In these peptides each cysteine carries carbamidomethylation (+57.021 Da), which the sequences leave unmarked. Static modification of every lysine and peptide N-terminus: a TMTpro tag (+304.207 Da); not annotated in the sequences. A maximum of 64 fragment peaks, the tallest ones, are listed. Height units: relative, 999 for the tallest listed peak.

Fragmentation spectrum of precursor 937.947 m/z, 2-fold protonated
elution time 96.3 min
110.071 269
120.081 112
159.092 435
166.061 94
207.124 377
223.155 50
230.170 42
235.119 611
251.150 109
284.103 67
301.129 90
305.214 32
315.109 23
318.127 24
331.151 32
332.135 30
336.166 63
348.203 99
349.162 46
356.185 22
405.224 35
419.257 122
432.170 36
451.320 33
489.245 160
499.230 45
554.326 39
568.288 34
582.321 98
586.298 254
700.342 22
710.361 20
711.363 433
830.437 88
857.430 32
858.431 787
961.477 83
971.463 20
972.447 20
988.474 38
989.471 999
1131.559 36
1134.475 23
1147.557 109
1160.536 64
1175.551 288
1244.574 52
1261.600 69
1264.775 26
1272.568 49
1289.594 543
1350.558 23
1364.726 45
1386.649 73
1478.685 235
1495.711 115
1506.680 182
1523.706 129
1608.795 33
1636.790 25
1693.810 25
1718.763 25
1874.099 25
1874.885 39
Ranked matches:
* NYEFMWNPHLGY - 0.99
PTMs: only the fixed ones
Formula: C83[13C]7H120N18[15N]2O22S
Calculated monoisotopic mass: 1873.8782 Da
Intensity explained: 86%
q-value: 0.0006
From protein: Creatine kinase B-type (Ckb, P07335)
Protein's organism: Rattus norvegicus
Observed mass: 1873.879 Da
Fragment ions:
y4+	489.245
y5+	586.298
y6+	700.342
b1+	419.257
b2+	582.321
b3+	711.363
b4+	858.431
b5+	989.471
b6+	1175.551
b7+	1289.594
b8+	1386.649
b9+	1523.706
b10+	1636.790
b11+	1693.810
b5-H2O+	971.463
b5-NH3+	972.447
b7-NH3+	1272.568
b9-NH3+	1506.680
a2+	554.326
a4+	830.437
a5+	961.477
a6+	1147.557
a7+	1261.600
a9+	1495.711
a10+	1608.795
p+	1874.885
internal-PH-CO	207.124
internal-HL-CO	223.155
internal-PH	235.119
internal-HL	251.150
internal-WN	301.129
internal-MW	318.127
internal-PHL	348.203
internal-NPH	349.162
internal-PHLG	405.224
internal-MWN	432.170
Imm-H	110.071
Imm-F	120.081
Imm-W	159.092
whole tag	305.214

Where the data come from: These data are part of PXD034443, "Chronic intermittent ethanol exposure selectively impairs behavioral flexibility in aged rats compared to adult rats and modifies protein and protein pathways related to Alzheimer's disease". The analysed material came from Rattus norvegicus. Experimental condition: material: hippocampus; time: young adult (8 weeks old at start); tmt mix: ethanol gavage and water gavage rats; fraction: 6. Digestion enzyme: trypsin. Instrument used: Q Exactive HF.